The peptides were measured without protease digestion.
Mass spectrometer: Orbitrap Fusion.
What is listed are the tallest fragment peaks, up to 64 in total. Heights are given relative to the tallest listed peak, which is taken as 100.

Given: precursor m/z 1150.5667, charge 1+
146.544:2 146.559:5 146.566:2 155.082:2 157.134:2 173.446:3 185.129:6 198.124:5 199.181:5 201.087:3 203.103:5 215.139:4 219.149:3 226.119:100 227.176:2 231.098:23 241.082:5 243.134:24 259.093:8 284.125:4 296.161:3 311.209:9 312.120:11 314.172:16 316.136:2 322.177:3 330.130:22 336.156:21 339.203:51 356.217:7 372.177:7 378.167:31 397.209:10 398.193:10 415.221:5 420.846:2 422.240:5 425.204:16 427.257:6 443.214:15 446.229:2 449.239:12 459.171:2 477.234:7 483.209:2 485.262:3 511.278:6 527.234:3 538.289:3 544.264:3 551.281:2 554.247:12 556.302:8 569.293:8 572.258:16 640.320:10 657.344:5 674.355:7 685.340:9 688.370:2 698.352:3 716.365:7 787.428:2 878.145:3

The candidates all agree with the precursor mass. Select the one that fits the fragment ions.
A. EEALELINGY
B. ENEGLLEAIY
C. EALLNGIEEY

(A)
The b and y ion matches total 5 for A, 0 for B and 3 for C.

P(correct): 99%
Fragment matches:
ion	m/z
a2	231.098
b2	259.093
b3	330.130
a4	415.221
b4	443.214
a5	544.264
b5-H2O	554.247
b5	572.258
a6	657.344
b6	685.340
Likely also present: TEFVPQIPGY (1+, m/z 1150.58): y3 336.156, b3 378.167, y4 449.239, b4 477.234, y6 674.355